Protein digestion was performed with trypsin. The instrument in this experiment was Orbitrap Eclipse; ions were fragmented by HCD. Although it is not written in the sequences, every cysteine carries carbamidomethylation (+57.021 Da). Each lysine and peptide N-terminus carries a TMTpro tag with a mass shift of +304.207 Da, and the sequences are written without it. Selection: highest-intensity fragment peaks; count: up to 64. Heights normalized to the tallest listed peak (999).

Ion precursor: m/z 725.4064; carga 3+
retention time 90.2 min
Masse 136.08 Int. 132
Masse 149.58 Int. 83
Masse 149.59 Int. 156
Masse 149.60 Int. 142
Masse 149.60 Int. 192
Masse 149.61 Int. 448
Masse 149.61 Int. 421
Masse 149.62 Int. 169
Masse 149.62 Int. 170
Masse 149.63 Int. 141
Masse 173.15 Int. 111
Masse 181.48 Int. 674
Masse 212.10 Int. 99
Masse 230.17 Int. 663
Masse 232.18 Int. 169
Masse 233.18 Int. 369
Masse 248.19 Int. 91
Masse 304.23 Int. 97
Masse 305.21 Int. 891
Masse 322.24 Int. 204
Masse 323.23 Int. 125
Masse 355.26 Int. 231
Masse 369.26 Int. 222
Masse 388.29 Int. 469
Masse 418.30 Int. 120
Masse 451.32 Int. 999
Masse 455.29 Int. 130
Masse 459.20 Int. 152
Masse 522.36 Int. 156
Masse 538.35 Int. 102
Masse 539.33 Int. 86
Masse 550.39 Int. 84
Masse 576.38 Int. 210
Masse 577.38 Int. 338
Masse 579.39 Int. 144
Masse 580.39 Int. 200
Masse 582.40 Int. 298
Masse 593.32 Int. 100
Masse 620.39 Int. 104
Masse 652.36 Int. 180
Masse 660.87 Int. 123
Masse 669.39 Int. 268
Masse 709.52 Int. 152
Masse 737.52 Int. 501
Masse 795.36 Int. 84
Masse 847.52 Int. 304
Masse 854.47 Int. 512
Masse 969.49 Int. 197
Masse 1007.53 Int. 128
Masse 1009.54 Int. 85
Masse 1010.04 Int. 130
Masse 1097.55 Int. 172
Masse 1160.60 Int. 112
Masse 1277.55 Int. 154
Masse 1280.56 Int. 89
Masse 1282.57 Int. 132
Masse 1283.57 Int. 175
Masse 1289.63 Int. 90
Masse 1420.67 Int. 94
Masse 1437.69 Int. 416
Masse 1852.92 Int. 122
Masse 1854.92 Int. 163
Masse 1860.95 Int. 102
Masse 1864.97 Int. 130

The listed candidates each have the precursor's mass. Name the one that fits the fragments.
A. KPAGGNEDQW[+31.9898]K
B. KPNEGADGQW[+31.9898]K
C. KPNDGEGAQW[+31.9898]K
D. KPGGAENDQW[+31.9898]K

Option: B; peptide: KPNEGADGQW[+31.9898]K. The number of matched b and y ions is 5 for A, 10 for B, 5 for C and 5 for D.

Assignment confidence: 90%
Fragment ions: 451.32: y1 | 669.39: y2 | 854.47: y4 | 969.49: y5 | 1097.55: y7 | 1437.69: y10 | 737.52: b1 | 369.26: b1^2 | 539.33: b4^2 | 660.87: b7^2 | 652.36: y2-NH3 | 1420.67: y10-NH3 | 709.52: a1 | 305.21: tag ion